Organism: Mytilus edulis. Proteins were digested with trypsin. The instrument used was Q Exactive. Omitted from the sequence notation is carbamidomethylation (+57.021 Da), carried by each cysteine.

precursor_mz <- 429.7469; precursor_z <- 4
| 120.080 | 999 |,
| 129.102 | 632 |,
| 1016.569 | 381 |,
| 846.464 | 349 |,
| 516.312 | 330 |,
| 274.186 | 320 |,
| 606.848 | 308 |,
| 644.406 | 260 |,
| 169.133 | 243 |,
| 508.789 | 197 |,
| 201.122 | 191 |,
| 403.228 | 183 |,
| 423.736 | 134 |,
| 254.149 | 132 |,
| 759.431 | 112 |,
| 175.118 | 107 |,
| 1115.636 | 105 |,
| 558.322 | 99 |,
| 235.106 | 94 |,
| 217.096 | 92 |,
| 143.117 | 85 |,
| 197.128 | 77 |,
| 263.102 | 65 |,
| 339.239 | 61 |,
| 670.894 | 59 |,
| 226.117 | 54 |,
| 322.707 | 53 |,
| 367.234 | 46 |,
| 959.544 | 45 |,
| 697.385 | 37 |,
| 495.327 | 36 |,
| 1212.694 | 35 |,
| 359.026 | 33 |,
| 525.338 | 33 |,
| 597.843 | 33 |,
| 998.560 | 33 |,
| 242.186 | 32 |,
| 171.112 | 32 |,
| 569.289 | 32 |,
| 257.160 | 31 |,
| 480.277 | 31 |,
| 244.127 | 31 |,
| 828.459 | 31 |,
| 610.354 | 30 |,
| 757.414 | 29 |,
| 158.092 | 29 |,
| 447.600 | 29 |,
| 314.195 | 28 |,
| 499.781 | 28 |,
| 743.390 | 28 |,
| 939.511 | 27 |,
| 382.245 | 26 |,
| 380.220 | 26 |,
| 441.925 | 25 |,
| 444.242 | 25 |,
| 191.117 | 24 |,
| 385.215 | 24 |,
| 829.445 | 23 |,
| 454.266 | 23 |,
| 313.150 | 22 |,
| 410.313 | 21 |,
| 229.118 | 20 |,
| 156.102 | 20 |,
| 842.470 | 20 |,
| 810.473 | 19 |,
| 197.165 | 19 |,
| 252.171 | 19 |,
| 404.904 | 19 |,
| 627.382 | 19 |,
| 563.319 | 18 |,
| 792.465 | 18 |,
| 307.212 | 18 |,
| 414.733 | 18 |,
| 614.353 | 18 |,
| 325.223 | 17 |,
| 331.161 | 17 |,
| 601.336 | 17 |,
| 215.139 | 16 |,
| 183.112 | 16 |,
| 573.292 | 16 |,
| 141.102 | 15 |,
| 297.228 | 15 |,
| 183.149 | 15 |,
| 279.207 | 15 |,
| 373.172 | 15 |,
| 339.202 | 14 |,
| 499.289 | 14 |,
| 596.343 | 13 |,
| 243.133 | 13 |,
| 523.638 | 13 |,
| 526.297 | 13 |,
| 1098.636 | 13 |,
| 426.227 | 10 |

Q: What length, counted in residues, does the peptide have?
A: 15 amino acid residues.

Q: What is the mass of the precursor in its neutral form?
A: From (m/z − 1.00728) × 4 we get 1714.958 Da.

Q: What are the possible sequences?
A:
- FDIKPVGLSDKLEVR (near certain, 99%)

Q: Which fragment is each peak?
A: 120.080 [immonium F] | 1016.569 [y9] | 846.464 [y7] | 516.312 [y4] | 274.186 [y2] | 606.848 [y11(2+)] | 644.406 [y5] | 169.133 [PV-CO internal] | 508.789 [y9(2+)] | 201.122 [LS internal] | 403.228 [y3] | 423.736 [y7(2+)] | 254.149 [PVG internal] | 759.431 [y6] | 175.118 [y1] | 1115.636 [y10] | 558.322 [y10(2+)] | 235.106 [a2] | 143.117 [GL-CO internal] | 197.128 [PV internal] | 263.102 [b2] | 339.239 [IKP internal] | 670.894 [y12(2+)] | 322.707 [y5(2+)] | 367.234 [PVGL internal] | 959.544 [y8] | 1212.694 [y11] | 597.843 [y11-H2O(2+)] | 998.560 [y9-H2O] | 242.186 [IK internal] | 171.112 [GL internal] | 569.289 [PVGLSD internal] | 257.160 [y2-NH3] | 480.277 [y8(2+)] | 244.127 [b4-NH3(2+)] | 828.459 [y7-H2O] | 757.414 [b7] | 158.092 [y1-NH3] | 447.600 [y12(3+)] | 314.195 [y5-NH3(2+)] | 499.781 [y9-H2O(2+)] | 382.245 [KPVG internal] | 380.220 [y6(2+)] | 444.242 [LSDK internal] | 385.215 [y3-H2O] | 829.445 [y7-NH3] | 454.266 [DIKP internal] | 313.150 [SDK-H2O internal] | 229.118 [DI internal] | 404.904 [y11(3+)] | 627.382 [y5-NH3] | 414.733 [y7-H2O(2+)] | 325.223 [KPV internal] | 331.161 [SDK internal] | 601.336 [b5] | 215.139 [LE-CO internal] | 183.112 [LS-H2O internal] | 373.172 [GLSD internal] | 499.289 [y4-NH3] | 243.133 [LE internal] | 523.638 [y14(3+)]

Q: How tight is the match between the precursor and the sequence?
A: We calculate m/z 429.7477, so the error is -1.9 ppm.

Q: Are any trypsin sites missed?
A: 1: after K11.

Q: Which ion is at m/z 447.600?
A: You are looking at y12(3+) at m/z 447.600, which corresponds to the last 12 residues (KPVGLSDKLEVR), charge 3+.

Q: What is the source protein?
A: Integrin beta (MEDL_31257, A0A8S3S6M3), residues 179 to 193.